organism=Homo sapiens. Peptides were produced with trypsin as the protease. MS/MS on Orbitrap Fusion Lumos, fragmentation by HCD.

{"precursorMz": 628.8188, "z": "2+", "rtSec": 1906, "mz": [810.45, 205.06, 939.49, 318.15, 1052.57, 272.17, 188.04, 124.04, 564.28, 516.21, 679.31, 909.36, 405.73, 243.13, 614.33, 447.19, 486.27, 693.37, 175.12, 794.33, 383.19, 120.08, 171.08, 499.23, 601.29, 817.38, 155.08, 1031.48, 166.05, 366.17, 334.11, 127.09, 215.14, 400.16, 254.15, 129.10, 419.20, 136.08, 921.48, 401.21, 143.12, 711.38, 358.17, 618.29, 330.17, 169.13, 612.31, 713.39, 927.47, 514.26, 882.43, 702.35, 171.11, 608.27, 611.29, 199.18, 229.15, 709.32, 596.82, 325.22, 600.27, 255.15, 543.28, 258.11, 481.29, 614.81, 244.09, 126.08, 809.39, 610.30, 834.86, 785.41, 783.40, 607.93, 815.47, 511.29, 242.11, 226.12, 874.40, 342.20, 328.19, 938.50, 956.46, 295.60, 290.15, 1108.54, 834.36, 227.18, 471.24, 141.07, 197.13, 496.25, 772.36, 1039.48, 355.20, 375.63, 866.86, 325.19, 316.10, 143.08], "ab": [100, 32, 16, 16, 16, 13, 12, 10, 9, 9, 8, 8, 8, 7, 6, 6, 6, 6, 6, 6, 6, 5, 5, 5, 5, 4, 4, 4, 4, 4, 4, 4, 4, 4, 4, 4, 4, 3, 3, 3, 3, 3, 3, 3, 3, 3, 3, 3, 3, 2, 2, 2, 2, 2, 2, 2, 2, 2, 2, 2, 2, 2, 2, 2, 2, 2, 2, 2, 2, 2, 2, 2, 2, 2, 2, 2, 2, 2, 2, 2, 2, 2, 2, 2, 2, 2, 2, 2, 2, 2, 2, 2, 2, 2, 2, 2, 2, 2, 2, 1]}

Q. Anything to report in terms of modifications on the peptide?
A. Reportable modification: yes; oxidation on M2.

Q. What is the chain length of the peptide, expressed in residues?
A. 11 residues.

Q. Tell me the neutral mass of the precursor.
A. The calculation (m/z − 1.00728) × 2 returns 1255.623 Da.

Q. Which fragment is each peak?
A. y3 = 330.17; y4 = 486.27; y5 = 614.33; y6 = 713.39; y7 = 810.45; y7^2 = 405.73; y8 = 939.49; y9 = 1052.57; b2 = 205.06; b3 = 318.15; b4 = 447.19; b8 = 927.47; y8-H2O = 921.48; b2-CH4SO = 141.07; b3-CH4SO = 254.15; b4-CH4SO = 383.19; a3 = 290.15; a4 = 419.20; precursor-CH4SO^2 = 596.82; int PV-CO = 169.13; int PV = 197.13; int LE-CO = 215.14; int LE = 243.13; int PVQ = 325.19; int PVQR = 481.29; int PVQRPD = 693.37

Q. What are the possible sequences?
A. GM[+15.9949]LEPVQRPDV
Estimated confidence: 0.99

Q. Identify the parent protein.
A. Basement membrane-specific heparan sulfate proteoglycan core protein (HSPG2, P98160), residues 625 to 635.